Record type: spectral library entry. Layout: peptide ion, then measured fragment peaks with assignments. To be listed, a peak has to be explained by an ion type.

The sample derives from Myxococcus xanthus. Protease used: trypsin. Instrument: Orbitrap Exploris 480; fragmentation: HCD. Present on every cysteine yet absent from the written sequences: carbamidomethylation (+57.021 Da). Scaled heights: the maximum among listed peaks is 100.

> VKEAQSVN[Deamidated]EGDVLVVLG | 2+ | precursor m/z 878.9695
272.125[6] = internal GDV;
288.192[26] = y3;
312.228[14] = internal VLV;
385.211[7] = internal GDVL;
387.261[4] = y4;
417.126[16] = internal N[Deamidated]EGD;
428.251[4] = b4;
457.240[12] = internal KEAQ;
539.283[4] = b5-NH3;
556.309[18] = b5;
570.764[7] = b11-H2O^2;
571.253[5] = b11-NH3^2;
579.767[31] = b11^2;
620.295[16] = b12-H2O^2;
625.331[13] = b6-H2O;
629.296[66] = b12^2;
643.341[24] = b6;
676.838[65] = b13-H2O^2;
685.843[100] = b13^2;
724.397[15] = b7-H2O;
725.390[5] = b7-NH3;
726.373[39] = b14-H2O^2;
735.377[65] = b14^2;
742.408[39] = b7;
775.909[6] = b15-H2O^2;
776.400[5] = b15-NH3^2;
784.912[16] = b15^2;
857.432[10] = b8;
986.483[12] = b9;
1158.524[29] = b11;
1239.583[7] = b12-H2O;
1257.596[60] = b12;
1342.685[4] = a13;
1352.671[10] = b13-H2O;
1370.681[82] = b13;
1441.762[4] = a14;
1451.750[9] = b14-H2O;
1452.724[5] = b14-NH3;
1469.750[76] = b14;
1568.815[27] = b15
Confidence in the match: 99%

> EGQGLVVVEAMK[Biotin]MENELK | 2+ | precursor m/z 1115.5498
260.197[12] = y2;
270.181[11] = internal GLV;
297.120[21] = b3-H2O;
299.172[5] = internal QGL;
300.155[6] = internal VEA;
315.130[11] = b3;
354.141[38] = b4-H2O;
356.194[5] = internal GQGL;
357.176[4] = internal NEL;
369.250[9] = internal GLVV;
371.229[5] = y3-H2O;
372.151[13] = b4;
389.239[6] = y3;
398.241[3] = internal QGLV;
399.223[7] = internal VVEA;
457.241[22] = a5;
467.225[49] = b5-H2O;
485.235[28] = b5;
503.283[22] = y4;
556.310[14] = a6;
566.293[44] = b6-H2O;
584.305[35] = b6;
632.326[22] = y5;
655.378[8] = a7;
665.362[25] = b7-H2O;
683.372[28] = b7;
686.303[3] = internal EAMK[Biotin];
754.442[3] = a8;
763.366[41] = y6;
765.412[7] = b8-NH3;
782.442[16] = b8;
893.475[4] = b9-H2O;
911.484[9] = b9;
964.515[4] = b10-H2O;
982.524[9] = b10;
1107.029[3] = p-NH3^2;
1113.564[4] = b11;
1117.537[33] = y7;
1248.581[33] = y8;
1302.588[3] = y9-NH3;
1319.616[46] = y9;
1430.651[7] = y10-H2O;
1448.662[78] = y10;
1530.704[5] = y11-NH3;
1547.728[93] = y11;
1628.790[3] = y12-H2O;
1629.771[5] = y12-NH3;
1646.803[100] = y12;
1745.876[48] = y13;
1858.958[4] = y14;
1915.982[8] = y15
Confidence in the match: 90%

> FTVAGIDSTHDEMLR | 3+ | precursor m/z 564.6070
286.137[7] = internal GID;
288.203[3] = y2;
330.181[23] = b3-H2O;
348.194[5] = b3;
357.174[7] = internal AGID;
400.688[12] = y6^2;
419.243[7] = y3;
451.218[5] = y7^2;
458.240[2] = b5-H2O;
494.727[15] = y8^2;
543.239[3] = y9-H2O^2;
548.284[14] = y4;
552.244[32] = y9^2;
558.606[3] = p-H2O^3;
608.784[11] = y10^2;
628.297[5] = y11-H2O^2;
637.295[71] = b12^2;
663.311[21] = y5;
663.805[9] = y12-H2O^2;
672.815[100] = y12^2;
713.347[4] = y13-H2O^2;
722.347[41] = y13^2;
763.871[4] = y14-H2O^2;
772.871[7] = y14^2;
800.374[40] = y6;
901.417[17] = y7;
988.453[20] = y8;
1085.484[3] = y9-H2O;
1086.465[2] = y9-NH3;
1103.478[43] = y9;
1344.626[6] = y12
Confidence in the match: 99%